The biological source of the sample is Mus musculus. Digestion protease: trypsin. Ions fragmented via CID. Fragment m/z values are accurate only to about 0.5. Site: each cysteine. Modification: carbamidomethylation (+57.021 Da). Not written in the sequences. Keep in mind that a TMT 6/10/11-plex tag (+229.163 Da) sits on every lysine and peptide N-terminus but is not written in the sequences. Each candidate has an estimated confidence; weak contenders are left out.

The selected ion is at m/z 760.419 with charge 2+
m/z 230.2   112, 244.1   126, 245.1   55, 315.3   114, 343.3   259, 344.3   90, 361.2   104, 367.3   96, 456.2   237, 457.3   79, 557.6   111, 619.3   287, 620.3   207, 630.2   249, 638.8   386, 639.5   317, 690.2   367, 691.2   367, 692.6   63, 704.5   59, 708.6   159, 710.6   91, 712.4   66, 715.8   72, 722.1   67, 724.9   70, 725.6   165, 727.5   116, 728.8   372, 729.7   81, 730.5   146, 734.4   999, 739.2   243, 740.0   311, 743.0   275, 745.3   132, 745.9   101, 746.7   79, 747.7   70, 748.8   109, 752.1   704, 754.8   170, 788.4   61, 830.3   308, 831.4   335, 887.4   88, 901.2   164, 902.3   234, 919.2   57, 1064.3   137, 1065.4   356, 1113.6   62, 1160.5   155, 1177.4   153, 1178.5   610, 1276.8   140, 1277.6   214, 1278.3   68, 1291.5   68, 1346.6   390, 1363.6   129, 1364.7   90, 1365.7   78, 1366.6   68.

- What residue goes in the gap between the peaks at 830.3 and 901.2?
  The residue matching the gap of 70.9 is alanine (A), residue mass 71.0.

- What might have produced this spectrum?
  ILYAPVGSEADR
Probability: 0.99

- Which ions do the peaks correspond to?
  315.3 is a1, 343.3 is b1, 361.2 is y3, 367.3 is y7++, 456.2 is b2, 457.3 is b2 isotope, 619.3 is b3, 690.2 is b4, 752.1 is precursor-NH3++, 830.3 is y8, 901.2 is y9, 1064.3 is y10, 1160.5 is y11-NH3, 1177.4 is y11

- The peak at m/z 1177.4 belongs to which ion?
  That peak, m/z 1177.4, is y11: the last 11 residues (LYAPVGSEADR), charge 1+.

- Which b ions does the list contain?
  b1, b2, b3 and b4.

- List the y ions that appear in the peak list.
  y3, y7, y8, y9, y10 and y11.